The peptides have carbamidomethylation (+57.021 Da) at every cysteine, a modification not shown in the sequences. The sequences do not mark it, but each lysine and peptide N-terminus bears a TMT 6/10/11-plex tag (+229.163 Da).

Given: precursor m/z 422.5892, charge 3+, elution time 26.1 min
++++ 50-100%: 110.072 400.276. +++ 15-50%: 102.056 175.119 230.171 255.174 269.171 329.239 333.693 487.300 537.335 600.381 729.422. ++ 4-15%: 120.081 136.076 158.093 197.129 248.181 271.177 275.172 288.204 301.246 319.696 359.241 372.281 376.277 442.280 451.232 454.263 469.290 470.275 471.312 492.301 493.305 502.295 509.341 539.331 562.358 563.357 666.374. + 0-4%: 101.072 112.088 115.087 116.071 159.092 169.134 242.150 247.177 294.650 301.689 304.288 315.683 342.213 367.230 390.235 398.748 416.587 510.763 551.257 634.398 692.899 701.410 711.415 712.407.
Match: VAHQ(+0.98)LQALR
Est. probability: 99%
Could also be: n/a
Calculated mass: 1264.7455 Da
Intensity explained: 69%
Species: Rattus norvegicus
Residues whose order the peaks leave open: none
Annotated peaks: 175.119: y1, 288.204: y2, 359.241: y3, 487.300: y4, 600.381: y5, 729.422: y6, 329.239: b1, 400.276: b2, 537.335: b3, 269.171: b3²⁺, 666.374: b4, 333.693: b4²⁺, 390.235: b5²⁺, 454.263: b6²⁺, 158.093: y1-NH3, 271.177: y2-NH3, 342.213: y3-NH3, 469.290: y4-H2O, 470.275: y4-NH3, 301.246: a1, 372.281: a2, 509.341: a3, 416.587: precursor-H2O³⁺, 242.150: internal LQ, 451.232: internal AHQ(+0.98)L, 101.072: imm. Q, 110.072: imm. H, 112.088: imm. R-NH3, 230.171: intact tag

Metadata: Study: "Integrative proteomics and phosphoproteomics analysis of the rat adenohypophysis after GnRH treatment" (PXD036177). Sampled organism(s): Rattus norvegicus. Sample conditions: material: adenohypophysis; multiplexed conditions: negative control and GnRH (gonadorelin) treated. Proteins were digested with trypsin. MS/MS on Q Exactive HF, fragmentation by HCD.